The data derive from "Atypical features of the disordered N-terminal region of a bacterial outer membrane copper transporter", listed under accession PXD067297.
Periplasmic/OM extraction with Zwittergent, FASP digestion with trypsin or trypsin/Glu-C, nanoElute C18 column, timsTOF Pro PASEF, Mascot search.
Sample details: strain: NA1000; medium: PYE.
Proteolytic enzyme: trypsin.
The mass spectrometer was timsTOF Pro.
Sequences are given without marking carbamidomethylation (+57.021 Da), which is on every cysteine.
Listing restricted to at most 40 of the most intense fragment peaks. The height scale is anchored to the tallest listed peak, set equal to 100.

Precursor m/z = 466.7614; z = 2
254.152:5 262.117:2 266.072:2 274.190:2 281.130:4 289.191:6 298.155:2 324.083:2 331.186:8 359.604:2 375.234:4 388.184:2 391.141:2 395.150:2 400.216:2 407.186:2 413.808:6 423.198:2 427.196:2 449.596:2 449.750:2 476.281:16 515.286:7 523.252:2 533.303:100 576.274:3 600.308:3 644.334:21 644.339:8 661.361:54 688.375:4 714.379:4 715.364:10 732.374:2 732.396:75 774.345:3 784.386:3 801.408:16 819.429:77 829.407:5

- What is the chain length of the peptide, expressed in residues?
  It has 9 residues.

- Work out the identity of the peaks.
  b3-H2O (254.152), y6++ (331.186), y3 (375.234), int(QGTT) (388.184), b4 (400.216), y4 (476.281), y5 (533.303), y6-NH3 (644.334), y6 (661.361), y7 (732.396), y8 (819.429)

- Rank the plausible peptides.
  LSAQGTTVR [near certain, 99%]